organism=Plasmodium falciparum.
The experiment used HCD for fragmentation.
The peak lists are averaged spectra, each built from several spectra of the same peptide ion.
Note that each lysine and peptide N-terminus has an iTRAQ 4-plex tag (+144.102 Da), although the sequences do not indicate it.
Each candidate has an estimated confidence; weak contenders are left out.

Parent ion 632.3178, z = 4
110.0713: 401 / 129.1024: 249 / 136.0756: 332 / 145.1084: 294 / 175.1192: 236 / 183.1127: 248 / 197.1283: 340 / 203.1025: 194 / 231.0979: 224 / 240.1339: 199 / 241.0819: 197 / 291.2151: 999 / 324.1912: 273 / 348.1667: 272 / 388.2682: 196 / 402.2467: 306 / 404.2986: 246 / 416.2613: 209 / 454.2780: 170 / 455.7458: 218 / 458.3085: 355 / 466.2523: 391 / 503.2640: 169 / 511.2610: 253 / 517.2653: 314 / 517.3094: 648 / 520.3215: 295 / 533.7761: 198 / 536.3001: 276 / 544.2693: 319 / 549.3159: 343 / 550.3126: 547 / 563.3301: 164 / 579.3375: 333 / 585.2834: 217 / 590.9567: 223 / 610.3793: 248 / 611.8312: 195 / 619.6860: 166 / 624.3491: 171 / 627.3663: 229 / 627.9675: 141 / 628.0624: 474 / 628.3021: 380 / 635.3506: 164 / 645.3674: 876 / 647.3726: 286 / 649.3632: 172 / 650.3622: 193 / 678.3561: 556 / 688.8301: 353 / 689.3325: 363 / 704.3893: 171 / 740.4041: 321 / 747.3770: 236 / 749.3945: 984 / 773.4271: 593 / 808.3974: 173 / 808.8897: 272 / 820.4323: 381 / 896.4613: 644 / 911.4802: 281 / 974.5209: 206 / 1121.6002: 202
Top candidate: YLQEAFHVEPEEHQQTLQR (confidence 0.99)
Modified residues: only the fixed ones
Matched intensity: 47%
Bond coverage: 11 of 18
Order not fixed by the main ion series: Y1-Q3, V8-E12, L17-Q18
Peak annotations: 175.12 = y1, 416.26 = y3, 517.31 = y4, 645.37 = y5, 773.43 = y6, 455.75 = y7 2+, 747.38 = y12 2+, 544.27 = y13 3+, 549.32 = b3, 678.36 = b4, 749.39 = b5, 896.46 = b6, 517.27 = b7 2+, 808.89 = b12 2+, 585.28 = b13 3+, 627.97 = b14 3+, 511.26 = y8-H2O 2+, 688.83 = y11-H2O 2+, 650.36 = a4, 628.06 = precursor-NH3 4+, 110.07 = imm(H), 136.08 = imm(Y), 145.11 = tag ion, 689.33 = y11-H2O 2+ isotope